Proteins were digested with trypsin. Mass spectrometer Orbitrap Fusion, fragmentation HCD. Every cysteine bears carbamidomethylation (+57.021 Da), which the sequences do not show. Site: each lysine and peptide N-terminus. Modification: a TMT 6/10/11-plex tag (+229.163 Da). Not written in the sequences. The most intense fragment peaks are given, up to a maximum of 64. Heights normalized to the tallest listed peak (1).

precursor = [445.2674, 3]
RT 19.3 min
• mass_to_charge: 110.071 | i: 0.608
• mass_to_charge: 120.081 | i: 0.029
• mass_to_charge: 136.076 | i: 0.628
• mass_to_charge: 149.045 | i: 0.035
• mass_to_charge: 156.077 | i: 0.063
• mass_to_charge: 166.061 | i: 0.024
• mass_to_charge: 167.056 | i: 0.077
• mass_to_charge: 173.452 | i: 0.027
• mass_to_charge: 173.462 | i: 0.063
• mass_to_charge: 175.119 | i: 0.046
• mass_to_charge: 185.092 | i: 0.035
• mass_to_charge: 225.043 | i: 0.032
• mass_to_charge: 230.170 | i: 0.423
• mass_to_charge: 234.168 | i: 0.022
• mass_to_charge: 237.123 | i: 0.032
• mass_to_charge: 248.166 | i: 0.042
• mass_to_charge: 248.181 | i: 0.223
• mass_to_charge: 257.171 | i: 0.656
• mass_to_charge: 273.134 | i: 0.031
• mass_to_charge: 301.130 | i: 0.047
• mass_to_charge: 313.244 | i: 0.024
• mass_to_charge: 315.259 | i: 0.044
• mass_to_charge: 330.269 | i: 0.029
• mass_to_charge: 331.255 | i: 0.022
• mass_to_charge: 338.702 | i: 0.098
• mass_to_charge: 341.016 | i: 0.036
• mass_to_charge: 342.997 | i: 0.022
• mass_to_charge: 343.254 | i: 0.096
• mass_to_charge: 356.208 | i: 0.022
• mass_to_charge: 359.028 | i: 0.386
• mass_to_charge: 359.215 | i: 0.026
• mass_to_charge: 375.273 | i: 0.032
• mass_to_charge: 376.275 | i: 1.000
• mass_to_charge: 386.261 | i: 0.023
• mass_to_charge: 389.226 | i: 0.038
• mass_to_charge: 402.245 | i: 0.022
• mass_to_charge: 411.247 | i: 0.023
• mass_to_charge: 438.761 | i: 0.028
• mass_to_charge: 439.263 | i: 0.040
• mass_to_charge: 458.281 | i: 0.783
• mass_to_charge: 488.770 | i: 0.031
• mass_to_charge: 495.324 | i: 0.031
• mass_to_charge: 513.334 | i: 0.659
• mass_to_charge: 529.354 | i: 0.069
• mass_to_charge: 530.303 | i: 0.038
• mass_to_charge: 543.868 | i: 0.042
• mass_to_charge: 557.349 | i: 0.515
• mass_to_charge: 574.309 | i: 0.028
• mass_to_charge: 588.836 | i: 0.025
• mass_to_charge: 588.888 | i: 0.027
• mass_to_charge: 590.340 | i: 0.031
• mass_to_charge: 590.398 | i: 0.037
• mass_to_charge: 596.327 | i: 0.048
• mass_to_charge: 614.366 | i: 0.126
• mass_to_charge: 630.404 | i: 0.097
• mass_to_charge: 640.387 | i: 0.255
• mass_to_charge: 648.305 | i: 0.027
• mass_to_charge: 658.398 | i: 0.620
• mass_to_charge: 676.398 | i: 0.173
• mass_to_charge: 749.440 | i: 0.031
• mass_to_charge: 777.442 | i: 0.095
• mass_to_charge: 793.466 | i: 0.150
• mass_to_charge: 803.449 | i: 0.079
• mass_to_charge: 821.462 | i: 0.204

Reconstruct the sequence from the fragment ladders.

Precursor neutral mass is 1332.780 Da (m/z 445.2674, charge state 3+).

y fragments, read from the C-terminus, starting with one water and one proton (19.018):
y1 376.275: +357.257 = K(+229.16)
y2 513.334: +137.059 = H
y3 676.398: +163.064 = Y
y4 777.442: +101.044 = T
Step from the final y ion to the whole peptide (MH+): 556.35 = an open gap

b-ion ladder, read starting at the N-terminus, from a single proton (1.007):
b1 343.254: +342.247 = L/I with the terminal +229.16
b2 458.281: +115.027 = D
b3 557.349: +99.068 = V
b4 658.398: +101.049 = T
b5 821.462: +163.064 = Y
From: last b ion; to: whole peptide (MH+ - H2O); difference: 494.32 = a gap that fits H + K(+229.16) (order open)

LDVTYHK, calculated mass 1332.781 Da, is the peptide that was matched. Note that the steps do not separate L from I.

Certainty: 0.99
Annotation:
376.275 y1
513.334 y2
257.171 y2++
676.398 y3
338.702 y3++
777.442 y4
389.226 y4++
438.761 y5++
343.254 b1
458.281 b2
557.349 b3
658.398 b4
821.462 b5
495.324 y2-H2O
640.387 b4-H2O
803.449 b5-H2O
315.259 a1
529.354 a3
630.404 a4
793.466 a5
439.263 precursor-H2O+++
273.134 internal-YH-CO
301.130 internal-YH
110.071 immonium H
136.076 immonium Y
230.170 cleaved tag